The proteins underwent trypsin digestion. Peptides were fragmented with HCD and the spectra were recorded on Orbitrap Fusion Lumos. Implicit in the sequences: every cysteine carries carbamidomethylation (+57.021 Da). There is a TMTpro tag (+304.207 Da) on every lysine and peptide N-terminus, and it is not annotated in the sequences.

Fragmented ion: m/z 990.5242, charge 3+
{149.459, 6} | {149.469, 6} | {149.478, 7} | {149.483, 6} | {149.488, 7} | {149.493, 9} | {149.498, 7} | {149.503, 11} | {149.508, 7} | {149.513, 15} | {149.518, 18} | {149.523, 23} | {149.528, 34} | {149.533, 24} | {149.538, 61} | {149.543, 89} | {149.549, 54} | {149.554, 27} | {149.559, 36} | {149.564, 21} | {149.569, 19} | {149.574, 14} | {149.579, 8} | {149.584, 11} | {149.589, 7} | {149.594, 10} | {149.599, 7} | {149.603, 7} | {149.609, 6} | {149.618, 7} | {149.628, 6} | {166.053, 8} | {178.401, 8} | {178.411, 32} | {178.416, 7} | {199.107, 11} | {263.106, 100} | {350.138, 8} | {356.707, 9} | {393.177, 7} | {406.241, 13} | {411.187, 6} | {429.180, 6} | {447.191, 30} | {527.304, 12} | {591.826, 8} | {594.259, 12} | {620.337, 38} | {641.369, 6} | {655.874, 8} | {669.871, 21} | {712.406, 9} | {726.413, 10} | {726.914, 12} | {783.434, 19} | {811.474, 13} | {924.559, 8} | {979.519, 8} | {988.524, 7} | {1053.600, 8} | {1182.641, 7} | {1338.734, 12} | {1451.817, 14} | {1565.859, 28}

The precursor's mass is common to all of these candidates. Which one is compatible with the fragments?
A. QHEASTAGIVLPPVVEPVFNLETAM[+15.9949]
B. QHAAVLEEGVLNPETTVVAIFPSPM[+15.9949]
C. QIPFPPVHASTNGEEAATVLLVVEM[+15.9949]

B, i.e. QHAAVLEEGVLNPETTVVAIFPSPM[+15.9949]. Count of matched b and y ions: 1 for A, 22 for B and 2 for C.

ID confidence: confident
Ion assignments: 166.053 = y1 | 199.107 = y2-64 | 263.106 = y2 | 350.138 = y3 | 356.707 = b4^2+ | 406.241 = b5^2+ | 429.180 = y4-18 | 447.191 = y4 | 527.304 = b7^2+ | 591.826 = b8^2+ | 594.259 = y5 | 620.337 = b9^2+ | 641.369 = b3 | 669.871 = b10^2+ | 712.406 = b4 | 726.413 = b11^2+ | 726.914 = b11^2+ isotope | 783.434 = b12^2+ | 811.474 = b5 | 924.559 = b6 | 988.524 = b16-18^2+ | 1053.600 = b7 | 1182.641 = b8 | 1338.734 = b10 | 1451.817 = b11 | 1565.859 = b12